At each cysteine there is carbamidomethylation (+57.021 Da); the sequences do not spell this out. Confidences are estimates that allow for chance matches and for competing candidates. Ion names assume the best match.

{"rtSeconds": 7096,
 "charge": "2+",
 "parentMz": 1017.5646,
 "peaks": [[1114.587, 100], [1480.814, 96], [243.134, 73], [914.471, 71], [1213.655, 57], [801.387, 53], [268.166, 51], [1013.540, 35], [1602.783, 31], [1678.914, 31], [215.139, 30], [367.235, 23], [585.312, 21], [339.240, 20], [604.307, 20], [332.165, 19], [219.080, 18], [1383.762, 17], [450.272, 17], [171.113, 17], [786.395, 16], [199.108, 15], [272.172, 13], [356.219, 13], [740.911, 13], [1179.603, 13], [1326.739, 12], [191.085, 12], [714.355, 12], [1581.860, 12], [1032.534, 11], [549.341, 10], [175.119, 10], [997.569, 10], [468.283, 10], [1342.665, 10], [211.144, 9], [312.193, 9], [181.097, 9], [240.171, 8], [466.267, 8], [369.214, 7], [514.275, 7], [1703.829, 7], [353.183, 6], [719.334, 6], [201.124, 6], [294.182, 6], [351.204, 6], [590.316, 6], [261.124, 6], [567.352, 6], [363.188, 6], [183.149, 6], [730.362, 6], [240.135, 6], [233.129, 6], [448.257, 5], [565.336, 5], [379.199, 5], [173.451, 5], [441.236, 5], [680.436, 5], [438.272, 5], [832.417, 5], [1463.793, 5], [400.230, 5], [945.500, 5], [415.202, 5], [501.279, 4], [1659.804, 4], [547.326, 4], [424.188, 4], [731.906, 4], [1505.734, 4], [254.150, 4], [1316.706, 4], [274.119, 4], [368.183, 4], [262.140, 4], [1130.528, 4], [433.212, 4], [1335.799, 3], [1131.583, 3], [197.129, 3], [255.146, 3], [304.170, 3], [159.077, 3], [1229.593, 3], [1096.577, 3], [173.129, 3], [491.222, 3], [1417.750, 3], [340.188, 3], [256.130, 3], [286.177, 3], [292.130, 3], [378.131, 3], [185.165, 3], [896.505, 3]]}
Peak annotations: 175.119: y(1) | 272.172: y(2) | 400.230: y(3) | 514.275: y(4) | 585.312: y(5) | 714.355: y(6) | 801.387: y(7) | 914.471: y(8) | 1013.540: y(9) | 1114.587: y(10) | 1213.655: y(11) | 1326.739: y(12) | 1383.762: y(13) | 1480.814: y(14) | 740.911: y(14)++ | 1581.860: y(15) | 1678.914: y(16) | 896.505: y(17)++ | 243.134: b(2) | 356.219: b(3) | 255.146: y(2)-NH3 | 1096.577: y(10)-H2O | 1463.793: y(14)-NH3 | 731.906: y(14)-H2O++ | 215.139: a(2) | 171.113: internal GL | 173.129: internal VT-CO | 181.097: internal PT-H2O | 183.149: internal LP-CO | 199.108: internal PT | 201.124: internal VT | 211.144: internal LP | 256.130: internal TPG | 268.166: internal PGL | 294.182: internal LPT-H2O | 312.193: internal LPT | 340.188: internal ELP | 353.183: internal PTPG | 367.235: internal PGLV | 369.214: internal TPGL | 441.236: internal ELPT | 466.267: internal PTPGL | 468.283: internal PGLVT | 565.336: internal PTPGLV | 567.352: internal PGLVTV
Possible peptides:
- LELPTPGLVTVLSEANQPR - very strong, 99%
Precursor mass error: -0.5 ppm
Matched intensity: 70%
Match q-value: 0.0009
Source protein: Electron transfer flavoprotein domain protein (etfB, D5RDU8)
Peptide ends: one end was not made by the enzyme

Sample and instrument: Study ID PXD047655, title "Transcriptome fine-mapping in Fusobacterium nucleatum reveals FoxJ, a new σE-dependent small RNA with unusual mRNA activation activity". The biological material was derived from Fusobacterium nucleatum subsp. nucleatum ATCC 23726. Recorded for this sample: strain: ATCC 23726; material: cells; genome: NZ_CP028109.1. The proteins underwent trypsin digestion. The instrument was Orbitrap Fusion, and the fragmentation method was HCD.